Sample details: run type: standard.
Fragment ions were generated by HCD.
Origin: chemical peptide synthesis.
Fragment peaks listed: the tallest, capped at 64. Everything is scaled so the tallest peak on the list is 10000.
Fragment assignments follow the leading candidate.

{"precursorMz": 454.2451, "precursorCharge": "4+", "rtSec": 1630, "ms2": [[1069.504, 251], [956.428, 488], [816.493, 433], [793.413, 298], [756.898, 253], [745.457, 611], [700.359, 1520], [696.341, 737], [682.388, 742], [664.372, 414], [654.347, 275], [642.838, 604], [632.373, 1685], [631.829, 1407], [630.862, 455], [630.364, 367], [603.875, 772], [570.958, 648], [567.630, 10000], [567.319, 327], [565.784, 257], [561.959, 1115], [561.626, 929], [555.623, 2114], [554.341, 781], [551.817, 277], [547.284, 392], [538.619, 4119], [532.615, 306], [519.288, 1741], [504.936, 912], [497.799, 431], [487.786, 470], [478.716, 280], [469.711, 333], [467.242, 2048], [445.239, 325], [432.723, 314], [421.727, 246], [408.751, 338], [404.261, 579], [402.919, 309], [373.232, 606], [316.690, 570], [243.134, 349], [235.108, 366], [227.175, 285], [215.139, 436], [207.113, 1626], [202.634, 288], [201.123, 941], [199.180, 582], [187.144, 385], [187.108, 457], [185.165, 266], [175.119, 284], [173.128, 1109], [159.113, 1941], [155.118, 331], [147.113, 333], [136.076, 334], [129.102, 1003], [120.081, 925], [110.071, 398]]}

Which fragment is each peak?
175.119 [y1 +R] | 404.261 [y3 +KT] | 202.634 [y3^2] | 519.288 [y4 +D] | 632.373 [y5 +L] | 316.690 [y5^2] | 745.457 [y6 +L] | 373.232 [y6^2] | 816.493 [y7 +A] | 408.751 [y7^2] | 487.786 [y9^2 +GT] | 551.817 [y10^2 +Q] | 631.829 [y11^2 +C[+57.0215]] | 700.359 [y12^2 +H] | 467.242 [y12^3] | 756.898 [y13^2 +L] | 504.936 [y13^3] | 538.619 [y14^3 +T] | 567.630 [y15^3 +S] | 201.123 [b2 +LS] | 1069.504 [b10] | 547.284 [b15^3] | 173.128 [a2] | 187.144 [int TL-CO] | 199.180 [int LL-CO] | 215.139 [int TL] | 227.175 [int LL] | 110.071 [Imm-H]

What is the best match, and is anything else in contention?
LSTLHC[+57.0215]QGTALLDKTR
Confidence in the match: 99%

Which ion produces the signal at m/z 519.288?
You are looking at y4 at m/z 519.288, which corresponds to the last 4 residues (DKTR), charge 1+.

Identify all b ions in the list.
b2, b10 and b15.

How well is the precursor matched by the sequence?
m/z (calc) = 454.2452; error = -0.2 ppm.